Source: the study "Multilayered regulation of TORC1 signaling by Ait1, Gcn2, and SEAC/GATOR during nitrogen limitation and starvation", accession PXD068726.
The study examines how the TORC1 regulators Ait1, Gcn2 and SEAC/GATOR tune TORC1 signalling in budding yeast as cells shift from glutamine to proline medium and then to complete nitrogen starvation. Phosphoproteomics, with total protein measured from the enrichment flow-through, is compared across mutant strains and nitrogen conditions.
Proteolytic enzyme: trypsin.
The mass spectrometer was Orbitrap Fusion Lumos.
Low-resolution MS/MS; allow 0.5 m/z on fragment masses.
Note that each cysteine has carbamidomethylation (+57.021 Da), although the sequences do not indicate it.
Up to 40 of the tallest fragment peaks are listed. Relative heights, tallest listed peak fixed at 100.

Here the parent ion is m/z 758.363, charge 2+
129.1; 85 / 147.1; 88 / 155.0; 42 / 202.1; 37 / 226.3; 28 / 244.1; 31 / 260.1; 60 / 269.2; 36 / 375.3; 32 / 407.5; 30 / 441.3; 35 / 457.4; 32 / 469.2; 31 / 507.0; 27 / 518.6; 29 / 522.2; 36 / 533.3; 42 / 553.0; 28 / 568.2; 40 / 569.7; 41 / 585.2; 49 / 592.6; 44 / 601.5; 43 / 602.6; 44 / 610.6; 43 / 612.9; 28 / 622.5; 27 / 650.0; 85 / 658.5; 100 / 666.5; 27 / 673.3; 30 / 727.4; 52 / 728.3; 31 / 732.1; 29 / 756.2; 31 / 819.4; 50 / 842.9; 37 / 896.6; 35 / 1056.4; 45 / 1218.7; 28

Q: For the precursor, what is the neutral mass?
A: Neutral mass = 2 × (m/z − 1.00728) = 1514.711 Da.

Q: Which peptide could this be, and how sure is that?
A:
1. LSPGNNNSNNEDLK (prob. 99%)

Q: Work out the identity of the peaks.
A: y1-H2O (129.1) | y1 (147.1) | y2 (260.1) | y3 (375.3) | b5 (469.2) | y12++ (658.5) | y6 (732.1) | y7 (819.4) | y11 (1218.7)